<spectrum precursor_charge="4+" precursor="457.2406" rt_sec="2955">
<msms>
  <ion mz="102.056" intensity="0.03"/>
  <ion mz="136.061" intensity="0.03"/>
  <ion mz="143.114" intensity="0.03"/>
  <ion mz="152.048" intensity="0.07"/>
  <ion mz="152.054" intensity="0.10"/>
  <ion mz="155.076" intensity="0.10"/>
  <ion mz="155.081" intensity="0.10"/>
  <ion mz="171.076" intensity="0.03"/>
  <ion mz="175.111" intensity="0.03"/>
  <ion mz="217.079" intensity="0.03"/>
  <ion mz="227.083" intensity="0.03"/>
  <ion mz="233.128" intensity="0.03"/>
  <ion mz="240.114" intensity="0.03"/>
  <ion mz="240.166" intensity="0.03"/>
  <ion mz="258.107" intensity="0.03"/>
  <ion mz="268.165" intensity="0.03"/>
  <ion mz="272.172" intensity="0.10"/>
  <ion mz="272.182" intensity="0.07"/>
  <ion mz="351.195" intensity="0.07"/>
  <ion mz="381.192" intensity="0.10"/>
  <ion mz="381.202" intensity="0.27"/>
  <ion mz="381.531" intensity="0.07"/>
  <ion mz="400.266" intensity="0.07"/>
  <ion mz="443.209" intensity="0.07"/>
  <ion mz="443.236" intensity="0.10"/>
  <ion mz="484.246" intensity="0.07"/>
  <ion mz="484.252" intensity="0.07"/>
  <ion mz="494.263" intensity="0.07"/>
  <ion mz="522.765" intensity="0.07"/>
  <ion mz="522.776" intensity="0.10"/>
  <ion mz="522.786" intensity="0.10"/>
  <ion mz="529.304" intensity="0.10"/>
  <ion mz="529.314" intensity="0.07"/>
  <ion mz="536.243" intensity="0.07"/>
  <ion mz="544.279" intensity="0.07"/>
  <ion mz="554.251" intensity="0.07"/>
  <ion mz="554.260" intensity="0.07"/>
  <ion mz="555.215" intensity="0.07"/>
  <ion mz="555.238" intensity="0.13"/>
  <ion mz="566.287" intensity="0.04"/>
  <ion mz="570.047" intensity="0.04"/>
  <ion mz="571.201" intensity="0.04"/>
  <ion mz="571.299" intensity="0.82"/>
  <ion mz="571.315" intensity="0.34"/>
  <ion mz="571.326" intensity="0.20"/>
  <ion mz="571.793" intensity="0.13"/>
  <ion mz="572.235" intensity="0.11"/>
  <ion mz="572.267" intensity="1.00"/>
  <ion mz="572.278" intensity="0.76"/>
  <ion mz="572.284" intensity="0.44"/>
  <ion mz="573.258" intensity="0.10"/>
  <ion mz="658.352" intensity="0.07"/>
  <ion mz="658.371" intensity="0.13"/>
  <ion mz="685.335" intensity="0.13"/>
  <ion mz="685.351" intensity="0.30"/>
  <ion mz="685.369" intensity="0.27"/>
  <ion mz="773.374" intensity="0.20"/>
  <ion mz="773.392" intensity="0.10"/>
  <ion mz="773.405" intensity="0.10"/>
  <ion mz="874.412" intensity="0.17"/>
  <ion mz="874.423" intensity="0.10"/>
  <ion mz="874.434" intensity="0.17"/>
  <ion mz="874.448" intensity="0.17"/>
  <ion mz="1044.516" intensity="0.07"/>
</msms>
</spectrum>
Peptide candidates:
- KGEQELPGLTDEEKPR, high, 99%
Molecular formula: C77H128N22O29
Species: Chlamydomonas reinhardtii
Matched peaks:
imm E	102.056
int. LPG	268.165
y2	272.172
y10 3+	381.202
y3	400.266
y8 2+	494.263
y9 2+	522.765
y4	529.314
b5-H2O	554.260
b5-NH3	555.238
y10 2+	571.299
b5	572.267
y5	658.352
b6	685.351
y6	773.374
y7	874.423
y9	1044.516

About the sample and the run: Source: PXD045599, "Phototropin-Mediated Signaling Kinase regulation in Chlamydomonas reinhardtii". Organism(s): Chlamydomonas reinhardtii. Digestion enzyme: trypsin. Measurements were performed with TripleTOF 5600 as the instrument.